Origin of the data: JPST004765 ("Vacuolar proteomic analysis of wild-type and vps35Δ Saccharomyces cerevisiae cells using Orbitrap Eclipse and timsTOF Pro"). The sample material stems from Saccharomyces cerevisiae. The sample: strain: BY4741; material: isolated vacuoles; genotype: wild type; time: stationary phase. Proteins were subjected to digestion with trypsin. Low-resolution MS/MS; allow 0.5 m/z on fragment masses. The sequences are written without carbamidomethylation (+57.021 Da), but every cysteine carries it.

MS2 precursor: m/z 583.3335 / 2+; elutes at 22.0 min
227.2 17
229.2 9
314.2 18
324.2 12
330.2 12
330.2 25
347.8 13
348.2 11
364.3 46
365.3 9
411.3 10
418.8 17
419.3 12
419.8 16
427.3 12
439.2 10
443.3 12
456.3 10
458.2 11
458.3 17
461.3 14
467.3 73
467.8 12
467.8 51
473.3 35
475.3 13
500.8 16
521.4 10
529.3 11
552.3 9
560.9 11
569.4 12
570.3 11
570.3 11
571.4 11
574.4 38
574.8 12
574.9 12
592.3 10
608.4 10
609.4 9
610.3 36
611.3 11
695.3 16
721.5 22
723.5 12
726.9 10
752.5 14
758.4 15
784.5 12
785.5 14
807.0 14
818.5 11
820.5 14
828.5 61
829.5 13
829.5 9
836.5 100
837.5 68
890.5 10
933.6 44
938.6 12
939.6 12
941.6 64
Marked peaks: 330.2 y3+ +PLT | 939.6 y8+ | 227.2 b2+ +LI | 364.3 b3+ +H | 461.3 b4+ +P | 608.4 b5+ +F | 721.5 b6+ +I | 836.5 b7+ +D | 933.6 b8+ +P | 467.3 b8++ | 427.3 y4-H2O+ | 784.5 y7-H2O+ | 443.3 b4-H2O+ | 818.5 b7-H2O+ | 574.4 parent-H2O++ | 365.3 b3+ M+1 | 837.5 b7+ M+1
ID: LIHPFIDPLT
Assignment confidence: very strong
Chemical formula: C57H88N12O14 | Monoisotopic mass: 1164.6543 Da | Intensity explained: 41% | Bonds covered: 7 of 9 | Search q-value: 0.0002 | From protein: Phosphatidylinositol transfer protein PDR16 (PDR16, P53860) | Organism: Saccharomyces cerevisiae | Observed mass: 1164.652 Da | Termini: one end was not made by the enzyme | Order taken from the database: L9-T10